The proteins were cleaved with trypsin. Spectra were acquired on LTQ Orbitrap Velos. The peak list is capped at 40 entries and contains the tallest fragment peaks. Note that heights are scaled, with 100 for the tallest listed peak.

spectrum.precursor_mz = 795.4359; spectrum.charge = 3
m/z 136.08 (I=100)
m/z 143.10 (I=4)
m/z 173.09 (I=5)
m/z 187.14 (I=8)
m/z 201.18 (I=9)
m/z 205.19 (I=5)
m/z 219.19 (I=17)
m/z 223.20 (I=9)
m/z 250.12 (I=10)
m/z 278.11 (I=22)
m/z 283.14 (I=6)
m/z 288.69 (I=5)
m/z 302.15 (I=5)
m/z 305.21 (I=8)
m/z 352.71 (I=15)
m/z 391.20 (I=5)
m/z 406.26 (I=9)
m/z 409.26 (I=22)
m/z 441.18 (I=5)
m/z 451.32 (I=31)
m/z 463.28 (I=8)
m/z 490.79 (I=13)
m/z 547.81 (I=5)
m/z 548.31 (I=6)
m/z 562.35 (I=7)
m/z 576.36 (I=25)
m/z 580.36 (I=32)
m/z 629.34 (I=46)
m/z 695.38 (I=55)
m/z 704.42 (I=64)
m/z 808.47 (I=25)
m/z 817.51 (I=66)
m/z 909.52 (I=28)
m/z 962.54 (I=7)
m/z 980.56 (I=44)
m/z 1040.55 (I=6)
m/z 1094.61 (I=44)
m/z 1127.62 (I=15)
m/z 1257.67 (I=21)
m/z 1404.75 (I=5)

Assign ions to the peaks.
ion	m/z
y1	451.32
y2	580.36
y3	695.38
y4	808.47
y5	909.52
y7	1127.62
b1	406.26
b2	463.28
b3	576.36
b4	704.42
b5	817.51
b6	980.56
b7	1094.61
b8	1257.67
b9	1404.75
y2-H2O	562.35
y6-H2O	962.54
int AT	173.09
int YN-CO	250.12
int YN	278.11
int IYN	391.20
int YNY	441.18
Y immonium	136.08
cleaved tag	305.21

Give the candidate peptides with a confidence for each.
1) [iTRAQ8plex]-TGIQIYNYFATLDEK[iTRAQ8plex] (near certain)